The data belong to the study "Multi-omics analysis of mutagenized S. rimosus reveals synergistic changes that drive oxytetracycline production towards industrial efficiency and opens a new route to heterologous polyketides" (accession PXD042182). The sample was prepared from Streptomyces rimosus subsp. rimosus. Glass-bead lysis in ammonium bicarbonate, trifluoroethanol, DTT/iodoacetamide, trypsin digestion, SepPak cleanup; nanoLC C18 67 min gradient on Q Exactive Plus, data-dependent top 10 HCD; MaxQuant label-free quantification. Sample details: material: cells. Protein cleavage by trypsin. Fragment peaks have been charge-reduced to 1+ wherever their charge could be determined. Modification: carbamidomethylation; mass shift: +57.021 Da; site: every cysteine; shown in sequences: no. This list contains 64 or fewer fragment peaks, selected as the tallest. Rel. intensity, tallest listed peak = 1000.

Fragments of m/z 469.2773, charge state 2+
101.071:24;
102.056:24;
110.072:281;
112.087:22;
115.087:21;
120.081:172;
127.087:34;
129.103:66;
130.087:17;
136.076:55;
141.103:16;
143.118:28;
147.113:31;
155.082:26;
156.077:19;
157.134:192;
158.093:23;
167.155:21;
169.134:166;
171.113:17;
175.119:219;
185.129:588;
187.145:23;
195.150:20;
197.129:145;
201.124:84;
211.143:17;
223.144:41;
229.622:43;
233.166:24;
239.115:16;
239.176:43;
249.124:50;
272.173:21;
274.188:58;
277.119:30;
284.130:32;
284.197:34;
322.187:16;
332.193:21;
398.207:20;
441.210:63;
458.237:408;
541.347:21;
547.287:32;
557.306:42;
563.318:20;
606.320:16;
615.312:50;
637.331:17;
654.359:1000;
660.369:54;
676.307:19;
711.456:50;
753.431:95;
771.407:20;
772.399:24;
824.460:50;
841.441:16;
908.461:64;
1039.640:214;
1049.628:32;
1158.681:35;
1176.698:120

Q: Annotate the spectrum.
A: y1 175.119; y4 458.237; y4++ 229.622; y5 557.306; y6 654.359; y7 753.431; y8 824.460; b2 185.129; b3 284.197; y1-NH3 158.093; y4-NH3 441.210; y6-NH3 637.331; a2 157.134; internal AV-CO 143.118; internal VP-CO 169.134; internal AV 171.113; internal VP 197.129; immonium R-NH3 112.087

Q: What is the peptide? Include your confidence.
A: IAVPVPADR (very strong, 99%)

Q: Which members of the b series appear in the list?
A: b2 and b3.

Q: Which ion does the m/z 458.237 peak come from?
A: The ion observed at m/z 458.237 is y4. It represents the last 4 residues (PADR), charge 1+.